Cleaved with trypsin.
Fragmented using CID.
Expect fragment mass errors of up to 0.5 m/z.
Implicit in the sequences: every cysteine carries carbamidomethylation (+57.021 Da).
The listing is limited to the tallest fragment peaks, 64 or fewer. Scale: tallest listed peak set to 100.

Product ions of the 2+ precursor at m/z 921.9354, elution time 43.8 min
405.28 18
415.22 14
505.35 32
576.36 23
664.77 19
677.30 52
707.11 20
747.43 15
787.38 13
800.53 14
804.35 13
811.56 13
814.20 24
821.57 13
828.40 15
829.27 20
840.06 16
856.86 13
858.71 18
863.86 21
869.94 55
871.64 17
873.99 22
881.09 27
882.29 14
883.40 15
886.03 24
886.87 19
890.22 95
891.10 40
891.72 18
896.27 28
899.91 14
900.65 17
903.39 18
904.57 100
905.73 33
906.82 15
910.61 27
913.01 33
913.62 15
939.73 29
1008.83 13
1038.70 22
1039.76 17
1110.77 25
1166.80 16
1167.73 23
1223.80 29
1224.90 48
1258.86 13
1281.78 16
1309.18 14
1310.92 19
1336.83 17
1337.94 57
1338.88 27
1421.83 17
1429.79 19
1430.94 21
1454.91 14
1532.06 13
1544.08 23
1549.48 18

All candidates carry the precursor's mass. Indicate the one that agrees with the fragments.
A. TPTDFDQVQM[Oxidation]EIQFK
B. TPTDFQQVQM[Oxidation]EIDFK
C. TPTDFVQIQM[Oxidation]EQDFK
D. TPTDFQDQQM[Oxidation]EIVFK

Answer A: TPTDFDQVQM[Oxidation]EIQFK. Tally of matched b and y ions: 13 for A, 5 for B, 5 for C and 8 for D.

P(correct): 0.99
Peak annotations: 904.57 = b8; 677.30 = b6; 913.01 = precursor-H2O²⁺; 905.73 = b8 13C; 939.73 = y7; 1544.08 = y12; 1038.70 = y8; 405.28 = y3-NH3; 1421.83 = b12; 871.64 = y14²⁺; 1039.76 = y8 13C; 1281.78 = y10; 1166.80 = y9; 415.22 = b4; 787.38 = b7-H2O; 811.56 = y6